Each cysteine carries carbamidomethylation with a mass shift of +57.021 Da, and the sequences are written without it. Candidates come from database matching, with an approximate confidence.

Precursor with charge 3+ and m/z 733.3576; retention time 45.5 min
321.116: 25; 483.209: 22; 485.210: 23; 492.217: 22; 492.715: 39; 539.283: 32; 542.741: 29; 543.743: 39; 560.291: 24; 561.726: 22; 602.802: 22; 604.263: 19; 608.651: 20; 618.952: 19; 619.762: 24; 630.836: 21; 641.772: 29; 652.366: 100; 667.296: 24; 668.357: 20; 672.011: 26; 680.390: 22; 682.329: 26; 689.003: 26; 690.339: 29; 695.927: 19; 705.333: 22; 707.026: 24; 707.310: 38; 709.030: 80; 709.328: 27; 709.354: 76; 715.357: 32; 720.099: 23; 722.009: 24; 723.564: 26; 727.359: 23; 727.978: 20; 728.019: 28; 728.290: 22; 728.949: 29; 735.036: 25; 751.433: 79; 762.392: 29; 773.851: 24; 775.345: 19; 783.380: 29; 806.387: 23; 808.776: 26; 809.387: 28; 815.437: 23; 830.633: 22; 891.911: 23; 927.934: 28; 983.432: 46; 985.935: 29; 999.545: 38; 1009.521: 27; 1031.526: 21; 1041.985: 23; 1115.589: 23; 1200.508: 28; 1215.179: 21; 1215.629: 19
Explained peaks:
mz,ion
539.283,y5
652.366,y6
751.433,y7
999.545,y9
1215.629,y11
983.432,b9
492.217,b9 2+
542.741,b10 2+
773.851,b14 2+
483.209,b9-H2O 2+
641.772,b12-H2O 2+
727.359,prec-H2O 3+
Candidates, best first:
1. SFNHTGPNQTDTFVISSFAK: 90%
Modified residues: none | Cleavages seen: 6 of 19 | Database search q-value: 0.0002 | Protein: GDP-mannose 4,6-dehydratase (NEF87_004320, A0ABY6HX93) | Taxon: Candidatus Lokiarchaeum | Neutral mass: 2197.051 Da

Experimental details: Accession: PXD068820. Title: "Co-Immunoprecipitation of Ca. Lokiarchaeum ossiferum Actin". Taxon: Candidatus Lokiarchaeum ossiferum. Recorded for this sample: material: formaldehyde-crosslinked cell lysate; treatment: anti-Lokiactin antibody pull-down; extract: immunoprecipitation, on-bead digest. Digest: trypsin. Mass spectrometer: timsTOF HT.